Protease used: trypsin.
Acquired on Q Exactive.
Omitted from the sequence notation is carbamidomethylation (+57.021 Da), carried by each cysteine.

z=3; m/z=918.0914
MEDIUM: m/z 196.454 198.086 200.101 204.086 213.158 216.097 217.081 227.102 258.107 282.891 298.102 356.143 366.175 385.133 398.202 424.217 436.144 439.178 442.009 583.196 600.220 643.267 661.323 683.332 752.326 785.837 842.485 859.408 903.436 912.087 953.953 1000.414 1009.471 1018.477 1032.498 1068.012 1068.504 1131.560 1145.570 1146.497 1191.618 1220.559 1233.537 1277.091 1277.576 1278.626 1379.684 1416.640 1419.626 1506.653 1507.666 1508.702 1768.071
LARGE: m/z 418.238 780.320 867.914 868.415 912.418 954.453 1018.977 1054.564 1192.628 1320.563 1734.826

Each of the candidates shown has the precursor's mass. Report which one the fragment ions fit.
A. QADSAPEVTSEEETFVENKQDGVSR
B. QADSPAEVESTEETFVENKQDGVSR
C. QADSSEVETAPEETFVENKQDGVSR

QADSSEVETAPEETFVENKQDGVSR, labeled C. Looking at matched b and y ions, we get 8 for A, 8 for B and 14 for C.

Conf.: very high, 99%
Peak labels: y4 = 418.238, y6 = 661.323, y9 = 1032.498, y10 = 1131.560, y11 = 1278.626, y12 = 1379.684, y13 = 1508.702, y15 = 1734.826, y15 2+ = 867.914, y16 2+ = 903.436, y17 2+ = 953.953, y18 2+ = 1018.477, y19 2+ = 1068.012, y23 2+ = 1277.091, b2 = 200.101, y15-NH3 2+ = 859.408, y18-H2O 2+ = 1009.471, b3-NH3 = 298.102, b4-NH3 = 385.133, b6-H2O = 600.220, b10-H2O = 1000.414, precursor-H2O 3+ = 912.087, precursor-NH3 3+ = 912.418, int. PEE = 356.143, y15 2+ isotope = 868.415, y17 2+ isotope = 954.453, y18 2+ isotope = 1018.977, y19 2+ isotope = 1068.504